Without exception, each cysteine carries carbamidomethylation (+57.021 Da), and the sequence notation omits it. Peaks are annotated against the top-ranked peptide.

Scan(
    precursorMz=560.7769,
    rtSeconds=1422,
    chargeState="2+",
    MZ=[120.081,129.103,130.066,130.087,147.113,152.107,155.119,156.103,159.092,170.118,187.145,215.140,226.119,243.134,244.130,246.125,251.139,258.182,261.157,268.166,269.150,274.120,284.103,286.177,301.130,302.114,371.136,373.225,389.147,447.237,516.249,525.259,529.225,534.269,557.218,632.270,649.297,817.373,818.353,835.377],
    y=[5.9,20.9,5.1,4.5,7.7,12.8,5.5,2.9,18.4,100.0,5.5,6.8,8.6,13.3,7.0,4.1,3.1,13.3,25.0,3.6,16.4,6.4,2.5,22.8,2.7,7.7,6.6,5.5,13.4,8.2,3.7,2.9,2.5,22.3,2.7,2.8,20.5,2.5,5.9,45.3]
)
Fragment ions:
147.113 y1 +K
261.157 y2 +N
447.237 y3 +W
534.269 y4 +S
649.297 y5 +D
835.377 y6 +W
525.259 y7^2+ +K[hydroxyisobutyryl]
286.177 b2 +AK[hydroxyisobutyryl]
129.103 y1-18
130.087 y1-17
244.130 y2-17
632.270 y5-17
817.373 y6-18
818.353 y6-17
268.166 b2-18
269.150 b2-17
258.182 a2
246.125 int(SW-28)
274.120 int(SW)
301.130 int(WN)
302.114 int(WD)
371.136 int(WDS-18)
389.147 int(WDS)
516.249 int(K[hydroxyisobutyryl]WD)
159.092 immonium W
Match: AK[hydroxyisobutyryl]WDSWNK
ID confidence: probable
Not ruled out: none
PTMs: hydroxyisobutyrylation on K2
Share of listed intensity explained: 62%
Species: Mus musculus
Neutral mass: 1119.539 Da
Order not fixed by the main ion series: none

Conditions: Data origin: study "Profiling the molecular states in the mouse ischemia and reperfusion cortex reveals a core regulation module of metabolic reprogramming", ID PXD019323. Sample from Mus musculus. For digestion, trypsin was used. Instrument: Q Exactive Plus (fragmentation by HCD).